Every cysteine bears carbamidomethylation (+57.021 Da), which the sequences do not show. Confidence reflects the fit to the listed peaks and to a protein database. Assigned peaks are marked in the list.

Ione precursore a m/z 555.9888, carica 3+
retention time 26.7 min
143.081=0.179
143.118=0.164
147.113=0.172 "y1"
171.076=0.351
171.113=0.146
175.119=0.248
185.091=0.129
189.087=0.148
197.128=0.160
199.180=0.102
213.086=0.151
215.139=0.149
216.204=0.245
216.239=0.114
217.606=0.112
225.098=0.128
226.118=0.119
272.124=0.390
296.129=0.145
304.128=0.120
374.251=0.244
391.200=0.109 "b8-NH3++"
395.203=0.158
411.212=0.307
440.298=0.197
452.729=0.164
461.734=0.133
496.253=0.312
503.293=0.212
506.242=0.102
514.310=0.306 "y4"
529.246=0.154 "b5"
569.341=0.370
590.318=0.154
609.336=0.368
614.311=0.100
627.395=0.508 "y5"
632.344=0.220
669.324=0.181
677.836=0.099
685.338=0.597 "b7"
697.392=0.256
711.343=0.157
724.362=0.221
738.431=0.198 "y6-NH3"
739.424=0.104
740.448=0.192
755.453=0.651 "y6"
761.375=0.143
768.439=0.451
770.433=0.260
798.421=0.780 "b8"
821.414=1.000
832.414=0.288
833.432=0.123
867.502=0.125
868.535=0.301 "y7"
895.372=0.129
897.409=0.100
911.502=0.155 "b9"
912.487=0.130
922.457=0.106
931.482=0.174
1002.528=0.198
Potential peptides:
1) GRNSNVGLIQLNRPK (confidence 99%)
Chemical formula: C70H124N26O21; Theoretical neutral mass: 1664.9434 Da; Error: +0.7 ppm; Matched intensity: 27%; Cleavages seen: 7 of 14; Order not shown by the fragments: G1-N5, V6-G7, N12-P14

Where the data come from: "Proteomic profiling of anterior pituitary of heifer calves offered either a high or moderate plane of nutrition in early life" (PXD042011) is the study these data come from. In terms of species, the sample is from Bos taurus. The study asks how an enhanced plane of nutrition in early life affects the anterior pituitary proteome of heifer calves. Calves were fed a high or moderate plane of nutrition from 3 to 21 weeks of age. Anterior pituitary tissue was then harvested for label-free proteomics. Recorded for this sample: material: anterior pituitary; time: 21 weeks of age. The sample was digested using trypsin. MS2 spectra: HCD, acquired on Q Exactive HF.